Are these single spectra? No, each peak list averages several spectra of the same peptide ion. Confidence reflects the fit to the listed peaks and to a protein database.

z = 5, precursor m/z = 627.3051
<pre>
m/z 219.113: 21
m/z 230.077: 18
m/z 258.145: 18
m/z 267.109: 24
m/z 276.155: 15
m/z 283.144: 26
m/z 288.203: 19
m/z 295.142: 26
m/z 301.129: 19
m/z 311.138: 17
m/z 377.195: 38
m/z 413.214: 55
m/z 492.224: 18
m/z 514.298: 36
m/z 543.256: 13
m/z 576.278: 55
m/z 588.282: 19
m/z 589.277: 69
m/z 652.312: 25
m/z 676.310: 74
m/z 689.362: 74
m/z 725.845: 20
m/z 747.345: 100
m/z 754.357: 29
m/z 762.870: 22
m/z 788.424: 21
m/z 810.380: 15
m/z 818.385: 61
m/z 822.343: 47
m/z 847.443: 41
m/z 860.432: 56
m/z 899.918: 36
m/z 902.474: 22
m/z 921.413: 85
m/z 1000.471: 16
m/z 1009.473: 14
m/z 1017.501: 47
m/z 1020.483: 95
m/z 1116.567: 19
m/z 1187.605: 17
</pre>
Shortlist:
1. KQWHETLHDQFGQYFAVDNVLYHEK (prob. 0.99)
Calculated monoisotopic mass: 3131.4890 Da; Backbone bonds with an ion: 15 of 24; From protein: Polyamine aminopropyltransferase (speE, P09158); Protein positions: 5-29
Explained peaks: 689.36: y5; 818.39: b13++; 413.21: y3; 576.28: y4; 1017.50: y8; 899.92: b14++; 754.36: b12++; 652.31: b10++; 902.47: y7; 788.42: y6; 725.85: b11++; 588.28: b9++; 1116.57: y9; 258.15: y2-H2O; 1187.61: y10; 1000.47: y8-NH3; 276.16: y2; 543.26: internal LYHE

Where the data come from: Sample source (organism): Escherichia coli. For these spectra the fragmentation method was HCD.